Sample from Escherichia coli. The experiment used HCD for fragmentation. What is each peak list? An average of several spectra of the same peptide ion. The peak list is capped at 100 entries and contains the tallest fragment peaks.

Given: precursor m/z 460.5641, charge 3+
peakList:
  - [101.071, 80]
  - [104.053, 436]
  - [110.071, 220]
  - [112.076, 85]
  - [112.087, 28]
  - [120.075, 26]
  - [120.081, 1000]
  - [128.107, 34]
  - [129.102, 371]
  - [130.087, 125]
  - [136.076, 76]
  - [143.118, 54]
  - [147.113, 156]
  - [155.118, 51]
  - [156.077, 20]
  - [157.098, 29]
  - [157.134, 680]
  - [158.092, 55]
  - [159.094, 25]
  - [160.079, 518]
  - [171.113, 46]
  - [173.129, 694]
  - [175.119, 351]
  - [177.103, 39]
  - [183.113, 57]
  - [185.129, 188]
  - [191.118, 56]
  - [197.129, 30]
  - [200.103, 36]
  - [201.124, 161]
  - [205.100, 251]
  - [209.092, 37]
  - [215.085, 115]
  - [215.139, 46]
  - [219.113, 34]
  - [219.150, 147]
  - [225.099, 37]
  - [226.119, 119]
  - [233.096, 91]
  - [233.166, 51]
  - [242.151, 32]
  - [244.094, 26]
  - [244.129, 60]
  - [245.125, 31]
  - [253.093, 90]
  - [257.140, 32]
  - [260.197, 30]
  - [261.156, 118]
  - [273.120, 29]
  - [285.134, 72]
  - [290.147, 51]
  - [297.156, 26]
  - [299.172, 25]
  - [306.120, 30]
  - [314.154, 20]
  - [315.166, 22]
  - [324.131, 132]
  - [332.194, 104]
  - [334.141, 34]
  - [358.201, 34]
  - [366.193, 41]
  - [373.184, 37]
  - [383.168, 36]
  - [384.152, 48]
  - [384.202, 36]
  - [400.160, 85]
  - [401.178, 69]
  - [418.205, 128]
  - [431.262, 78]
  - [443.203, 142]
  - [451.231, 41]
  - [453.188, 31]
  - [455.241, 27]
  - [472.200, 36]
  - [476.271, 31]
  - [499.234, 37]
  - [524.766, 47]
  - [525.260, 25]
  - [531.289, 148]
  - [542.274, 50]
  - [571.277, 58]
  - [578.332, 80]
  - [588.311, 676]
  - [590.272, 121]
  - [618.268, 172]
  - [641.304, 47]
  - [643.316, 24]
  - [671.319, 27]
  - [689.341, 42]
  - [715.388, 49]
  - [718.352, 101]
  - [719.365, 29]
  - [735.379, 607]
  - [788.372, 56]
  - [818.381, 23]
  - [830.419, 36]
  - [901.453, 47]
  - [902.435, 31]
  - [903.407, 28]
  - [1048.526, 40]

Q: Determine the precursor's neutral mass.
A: 1378.670 Da = 3 × (m/z − 1.00728).

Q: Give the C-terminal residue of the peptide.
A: The residue is lysine (K).

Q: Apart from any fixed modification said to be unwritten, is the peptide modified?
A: No modifications to list.

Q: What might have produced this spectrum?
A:
* MTVFADHFVANK | high, 99%

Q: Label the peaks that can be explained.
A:
147.113 y1
261.156 y2
332.194 y3
431.262 y4
578.332 y5
715.388 y6
358.201 y6^2+
830.419 y7
901.453 y8
451.231 y8^2+
233.096 b2
129.102 y1-18
130.087 y1-17
244.129 y2-17
315.166 y3-17
215.085 b2-18
314.154 b3-18
205.100 a2
324.131 ADH internal
334.141 FAD internal
384.202 HFV internal
400.160 DHF internal
455.241 HFVA internal
499.234 DHFV internal
104.053 Imm-M
110.071 Imm-H
120.081 Imm-F

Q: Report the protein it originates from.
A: Putative outer membrane porin protein NmpC (nmpC, P21420), residues 264 to 275.

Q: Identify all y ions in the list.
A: y1, y2, y3, y4, y5, y6, y7 and y8.

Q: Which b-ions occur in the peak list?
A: b2.